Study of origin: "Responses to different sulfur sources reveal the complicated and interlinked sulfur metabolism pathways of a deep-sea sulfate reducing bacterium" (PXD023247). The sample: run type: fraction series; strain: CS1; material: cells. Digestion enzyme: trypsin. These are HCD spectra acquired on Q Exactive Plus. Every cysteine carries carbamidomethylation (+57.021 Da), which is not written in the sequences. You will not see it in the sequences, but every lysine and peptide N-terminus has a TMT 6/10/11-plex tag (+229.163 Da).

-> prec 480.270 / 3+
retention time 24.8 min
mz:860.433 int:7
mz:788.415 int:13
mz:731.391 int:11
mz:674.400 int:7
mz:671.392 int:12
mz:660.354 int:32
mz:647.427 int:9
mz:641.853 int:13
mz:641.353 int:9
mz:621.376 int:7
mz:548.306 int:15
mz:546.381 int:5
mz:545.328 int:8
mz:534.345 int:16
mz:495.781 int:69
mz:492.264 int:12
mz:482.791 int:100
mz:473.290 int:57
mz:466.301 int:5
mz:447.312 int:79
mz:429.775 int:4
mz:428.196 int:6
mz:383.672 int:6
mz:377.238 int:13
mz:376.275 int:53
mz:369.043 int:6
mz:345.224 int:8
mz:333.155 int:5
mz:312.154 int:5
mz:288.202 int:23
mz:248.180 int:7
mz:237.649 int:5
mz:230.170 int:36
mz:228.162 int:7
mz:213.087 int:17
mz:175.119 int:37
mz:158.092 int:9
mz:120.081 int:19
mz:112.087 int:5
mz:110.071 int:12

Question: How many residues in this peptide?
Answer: It contains 10 residues.

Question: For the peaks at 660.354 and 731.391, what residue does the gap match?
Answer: The gap amounts to 71.037; the matching residue is alanine (A) at residue mass 71.037.

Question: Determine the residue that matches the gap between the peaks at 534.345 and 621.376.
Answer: Gap 87.031: serine (S), residue mass 87.032.

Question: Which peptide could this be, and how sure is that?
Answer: {"FPADASSSAK": 0.99}

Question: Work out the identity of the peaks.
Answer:
* 120.081 = imm(F)
* 230.170 = intact tag
* 376.275 = y_1
* 377.238 = b_1
* 447.312 = y_2
* 534.345 = y_3
* 545.328 = b_3
* 621.376 = y_4
* 660.354 = b_4
* 731.391 = b_5

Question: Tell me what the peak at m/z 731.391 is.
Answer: Peak m/z 731.391 -> b_5: the first 5 residues (FPADA), charge 1+.

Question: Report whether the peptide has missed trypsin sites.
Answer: Missed sites: 0.

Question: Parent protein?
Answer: Pyruvate kinase (DQK91_22470, A0A6P1ZBI6), residues 151 to 160 (other genes whose proteins hold it: 1).